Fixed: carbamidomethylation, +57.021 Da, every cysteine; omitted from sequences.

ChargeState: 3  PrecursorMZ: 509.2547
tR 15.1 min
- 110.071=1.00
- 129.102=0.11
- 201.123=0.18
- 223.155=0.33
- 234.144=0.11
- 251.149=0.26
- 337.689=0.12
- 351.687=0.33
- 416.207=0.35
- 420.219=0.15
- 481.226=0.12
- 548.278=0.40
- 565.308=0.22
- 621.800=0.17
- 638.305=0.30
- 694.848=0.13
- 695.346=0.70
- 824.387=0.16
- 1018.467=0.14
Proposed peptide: HLGTVGHEFGASTGR (99%)
Mods: none; Precursor mass error: -0.7 ppm; Intensity explained: 90%; Precursor neutral mass: 1524.742 Da; Order taken from the database: G3-V5, G10-A11, S12-R15
Fragment ions:
Imm-H: 110.071
internal-TV: 201.123
a_2+: 223.155
b_2+: 251.149
b_7++: 351.687
b_8++: 416.207
y_4+: 420.219
y_9++: 481.226
y_6+: 548.278
b_6+: 565.308
y_13++: 638.305
y_14++: 694.848
y_7+: 695.346
y_8+: 824.387
y_10+: 1018.467

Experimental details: Sample conditions: material: biological traces on historical clothing; extract: SDS-PAGE single band, trypsin digest. Digestion protease: trypsin. Source instrument: Orbitrap Astral.